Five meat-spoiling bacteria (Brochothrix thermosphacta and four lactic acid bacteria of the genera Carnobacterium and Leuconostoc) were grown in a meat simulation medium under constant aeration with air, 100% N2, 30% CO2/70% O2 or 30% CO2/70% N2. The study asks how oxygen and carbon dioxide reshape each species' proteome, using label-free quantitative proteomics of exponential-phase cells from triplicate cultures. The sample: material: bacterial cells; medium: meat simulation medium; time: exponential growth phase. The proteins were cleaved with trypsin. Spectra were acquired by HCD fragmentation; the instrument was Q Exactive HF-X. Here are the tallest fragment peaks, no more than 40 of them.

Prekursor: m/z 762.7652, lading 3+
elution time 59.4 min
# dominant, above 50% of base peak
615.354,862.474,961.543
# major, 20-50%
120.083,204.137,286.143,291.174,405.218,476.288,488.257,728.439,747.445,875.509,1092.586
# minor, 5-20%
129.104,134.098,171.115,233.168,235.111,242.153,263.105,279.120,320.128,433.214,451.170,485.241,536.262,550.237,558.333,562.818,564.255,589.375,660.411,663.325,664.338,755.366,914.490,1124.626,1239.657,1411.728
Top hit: AGLQDPSKPLGSFLFLGPTGVGK (90%)
Mods: none | Calculated mass: 2285.2420 Da | Share of listed intensity explained: 28% | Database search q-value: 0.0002 | Observed mass: 2285.274 Da
Ions assigned: 120.083 imm. F; 129.104 y1-H2O; 204.137 y2; 242.153 b3; 405.218 LGSF internal; 485.241 b5; 558.333 y6; 615.354 y7; 728.439 y8; 875.509 y9
Apparently also in the isolation window: LGDFMVDSALSTLR (2+, m/z 762.90): 171.115 b2; 286.143 b3; 433.214 b4; 476.288 y4; 564.255 b5; 589.375 y5; 660.411 y6; 663.325 b6; 747.445 y7; 862.474 y8; 961.543 y9; 1092.586 y10; 1239.657 y11